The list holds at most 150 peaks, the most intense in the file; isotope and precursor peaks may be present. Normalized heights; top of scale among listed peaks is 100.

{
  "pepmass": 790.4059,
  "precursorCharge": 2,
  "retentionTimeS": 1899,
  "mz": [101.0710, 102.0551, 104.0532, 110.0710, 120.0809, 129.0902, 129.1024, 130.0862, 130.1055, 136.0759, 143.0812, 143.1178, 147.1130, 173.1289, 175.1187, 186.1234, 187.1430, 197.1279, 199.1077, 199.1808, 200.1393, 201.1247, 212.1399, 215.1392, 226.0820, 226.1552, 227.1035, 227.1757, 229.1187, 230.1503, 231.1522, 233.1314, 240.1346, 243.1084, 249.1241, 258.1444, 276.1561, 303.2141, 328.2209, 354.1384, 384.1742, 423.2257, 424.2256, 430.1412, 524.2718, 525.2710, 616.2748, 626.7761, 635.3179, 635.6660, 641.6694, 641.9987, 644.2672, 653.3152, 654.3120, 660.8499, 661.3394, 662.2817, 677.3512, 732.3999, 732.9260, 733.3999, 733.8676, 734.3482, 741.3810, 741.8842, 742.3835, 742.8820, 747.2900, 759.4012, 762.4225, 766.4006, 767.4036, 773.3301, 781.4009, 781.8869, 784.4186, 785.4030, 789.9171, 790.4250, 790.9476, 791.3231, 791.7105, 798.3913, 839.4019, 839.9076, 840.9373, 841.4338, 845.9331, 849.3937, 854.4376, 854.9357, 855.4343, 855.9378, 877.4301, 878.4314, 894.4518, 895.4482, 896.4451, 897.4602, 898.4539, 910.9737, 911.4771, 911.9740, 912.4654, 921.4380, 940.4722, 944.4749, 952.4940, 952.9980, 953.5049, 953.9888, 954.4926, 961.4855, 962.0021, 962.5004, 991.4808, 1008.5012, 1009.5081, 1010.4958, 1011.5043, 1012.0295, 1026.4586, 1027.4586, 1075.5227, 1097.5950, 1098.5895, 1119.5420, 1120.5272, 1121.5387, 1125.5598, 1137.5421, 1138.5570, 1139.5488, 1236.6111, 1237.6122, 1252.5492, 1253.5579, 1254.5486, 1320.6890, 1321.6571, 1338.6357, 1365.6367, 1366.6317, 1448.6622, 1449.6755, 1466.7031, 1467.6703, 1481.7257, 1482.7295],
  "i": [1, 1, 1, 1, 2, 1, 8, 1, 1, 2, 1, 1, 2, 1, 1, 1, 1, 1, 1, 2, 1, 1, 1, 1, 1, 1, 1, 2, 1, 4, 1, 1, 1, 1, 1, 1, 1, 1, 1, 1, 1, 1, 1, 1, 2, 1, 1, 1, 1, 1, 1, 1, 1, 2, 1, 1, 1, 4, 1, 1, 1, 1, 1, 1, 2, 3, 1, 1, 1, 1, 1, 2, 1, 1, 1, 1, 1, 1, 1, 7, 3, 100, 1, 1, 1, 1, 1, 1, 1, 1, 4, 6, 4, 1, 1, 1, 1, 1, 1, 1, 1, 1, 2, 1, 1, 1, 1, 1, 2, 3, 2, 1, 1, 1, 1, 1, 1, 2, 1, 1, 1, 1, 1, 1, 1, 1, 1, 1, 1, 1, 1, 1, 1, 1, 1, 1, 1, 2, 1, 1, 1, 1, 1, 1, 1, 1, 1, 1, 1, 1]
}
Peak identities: 147.11 is y1; 276.16 is y2; 423.23 is y3; 524.27 is y4; 653.32 is y5; 766.40 is y6; 894.45 is y7; 1008.50 is y8; 1137.54 is y9; 1236.61 is y10; 129.10 is y1-H2O; 130.09 is y1-NH3; 258.14 is y2-H2O; 877.43 is y7-NH3; 991.48 is y8-NH3; 1119.54 is y9-H2O; 1120.53 is y9-NH3; 102.06 is a1; 215.14 is a2; 781.89 is precursor-NH3++; 101.07 is imm Q; 120.08 is imm F; 130.11 is y1-H2O M+1; 424.23 is y3 M+1; 525.27 is y4 M+1; 767.40 is y6 M+1; 878.43 is y7-NH3 M+1; 1009.51 is y8 M+1; 1121.54 is y9-NH3 M+1; 1237.61 is y10 M+1
Rank 1: EITVENQLETFEK
Probability correct: 90%
PTMs: none | Chemical formula: C69H110N16O26 | Error: +12.4 ppm | Matched intensity: 14% | Cleavages seen: 10 of 12 | From protein: Phosphoribosylformylglycinamidine synthase subunit PurL (purL, Q6M0T9) | Residues: 629-641 | Neutral mass: 1578.797 Da | Order not fixed by the main ion series: E1-T3

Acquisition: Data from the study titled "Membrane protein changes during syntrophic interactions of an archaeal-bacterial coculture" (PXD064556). The study covers Nitratidesulfovibrio vulgaris str. Hildenborough and Methanococcus maripaludis S2. The sample: treatment: monoculture; material: whole cells; medium: CCMA medium, anaerobic, 37 °C; time: stationary phase. Digestion protease: trypsin. Acquisition details: instrument Orbitrap Exploris 480, fragmentation HCD.